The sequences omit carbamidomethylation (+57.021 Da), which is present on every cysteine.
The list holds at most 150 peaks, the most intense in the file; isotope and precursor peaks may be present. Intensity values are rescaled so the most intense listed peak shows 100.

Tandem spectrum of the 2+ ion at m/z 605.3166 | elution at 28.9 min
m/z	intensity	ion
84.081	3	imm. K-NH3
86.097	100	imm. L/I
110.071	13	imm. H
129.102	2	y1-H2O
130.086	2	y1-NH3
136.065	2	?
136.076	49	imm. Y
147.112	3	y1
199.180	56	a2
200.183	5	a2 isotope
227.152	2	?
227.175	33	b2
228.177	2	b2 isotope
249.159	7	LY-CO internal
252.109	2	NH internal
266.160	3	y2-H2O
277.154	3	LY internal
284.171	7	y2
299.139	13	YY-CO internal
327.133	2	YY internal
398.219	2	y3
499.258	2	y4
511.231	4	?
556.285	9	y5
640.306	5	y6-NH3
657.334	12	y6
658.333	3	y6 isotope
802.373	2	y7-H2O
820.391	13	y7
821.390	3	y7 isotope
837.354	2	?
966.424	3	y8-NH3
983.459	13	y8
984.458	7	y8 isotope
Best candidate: ILYYTGTNHK - almost certain
Theoretical neutral mass: 1208.6190 Da | Matched intensity: 97% | Observed mass: 1208.619 Da

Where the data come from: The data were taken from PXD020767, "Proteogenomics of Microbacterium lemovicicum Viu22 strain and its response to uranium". Species of origin: Microbacterium sp. LEw-1055. Experimental condition: strain: Viu22. The protease used was trypsin. The instrument was Q Exactive HF.